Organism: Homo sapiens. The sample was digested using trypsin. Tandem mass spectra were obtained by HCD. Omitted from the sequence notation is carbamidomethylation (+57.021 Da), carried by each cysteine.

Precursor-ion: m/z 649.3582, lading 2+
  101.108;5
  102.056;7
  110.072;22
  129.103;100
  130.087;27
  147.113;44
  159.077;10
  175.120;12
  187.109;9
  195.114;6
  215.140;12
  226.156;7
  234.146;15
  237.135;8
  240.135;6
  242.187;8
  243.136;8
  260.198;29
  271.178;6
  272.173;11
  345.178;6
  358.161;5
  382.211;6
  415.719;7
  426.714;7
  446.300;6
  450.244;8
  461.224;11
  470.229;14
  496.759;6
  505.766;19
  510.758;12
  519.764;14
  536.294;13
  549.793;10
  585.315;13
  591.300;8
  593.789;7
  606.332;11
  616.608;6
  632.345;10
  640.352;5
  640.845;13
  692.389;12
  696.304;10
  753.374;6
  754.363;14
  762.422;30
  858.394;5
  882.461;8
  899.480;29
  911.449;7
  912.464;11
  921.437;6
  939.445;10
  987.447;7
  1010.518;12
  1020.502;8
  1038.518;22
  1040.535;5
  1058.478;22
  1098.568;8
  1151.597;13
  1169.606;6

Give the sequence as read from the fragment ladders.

For the precursor at m/z 649.3582 in charge state 2+, the neutral mass is 1296.702 Da.

In the y series, reading runs from the C-terminus and begins at water plus a proton (19.018):
y1 147.113: +128.095 = K
y2 260.198: +113.085 = L/I
y4 446.300: +186.102 = a gap that may be S + V (this step gives no order)
y5 606.332: +160.032 = C(+57.02)
y ion 762.422: +156.090 = a gap that may be R, or G + V (this step gives no order)
y ion 899.480: +137.058 = H
y ion 1098.568: +199.088 = a gap that may be A + Q (this step gives no order)
y ion 1169.606: +71.038 = A
Last y ion to whole peptide (MH+): 128.10 = K

b series | from N-terminus | start H+ (1.007):
b ion 271.178: +270.171 = an unassigned stretch
b ion 536.294: +265.116 = a gap that may be H + Q (this step gives no order)
b ion 692.389: +156.095 = a gap that may be R, or G + V (this step gives no order)
b ion 939.445: +247.056 = a gap that may be C(+57.02) + S (this step gives no order)
b ion 1038.518: +99.073 = V
b ion 1151.597: +113.079 = L/I
Step from the last b ion to MH+ less water: 128.10 = K

Given the precursor mass, the b ion at 271.178 and the y ion at 1098.568 break bonds that are 71.03 apart: A
Given the precursor mass, the b ion at 271.178 and the y ion at 899.480 break bonds that are 128.06 apart: Q
Given the precursor mass, the b ion at 939.445 and the y ion at 446.300 break bonds that are 87.03 apart: S

Combined: KAAQH[gap 156.095]CSVLK. These steps give only the mass of each gap. Mass does not tell L from I, so L stands for either.

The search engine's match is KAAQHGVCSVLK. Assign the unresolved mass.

156.095 Da is GV, whose residues add up to 156.090.
Total: 1296.697 Da calculated, 1296.702 Da from the precursor.

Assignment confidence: near certain
Matched peaks: 147.113: y1+; 260.198: y2+; 446.300: y4+; 606.332: y5+; 762.422: y7+; 899.480: y8+; 450.244: y8++; 1098.568: y10+; 549.793: y10++; 1169.606: y11+; 585.315: y11++; 271.178: b3+; 536.294: b5+; 692.389: b7+; 426.714: b8++; 939.445: b9+; 470.229: b9++; 1038.518: b10+; 519.764: b10++; 1151.597: b11+; 129.103: y1-H2O+; 130.087: y1-NH3+; 242.187: y2-H2O+; 882.461: y8-NH3+; 1010.518: y9-NH3+; 505.766: y9-NH3++; 382.211: b4-NH3+; 921.437: b9-H2O+; 461.224: b9-H2O++; 1020.502: b10-H2O+; 510.758: b10-H2O++; 101.108: a1+; 640.352: precursor-H2O++; 640.845: precursor-NH3++; 187.109: SV internal; 110.072: H immonium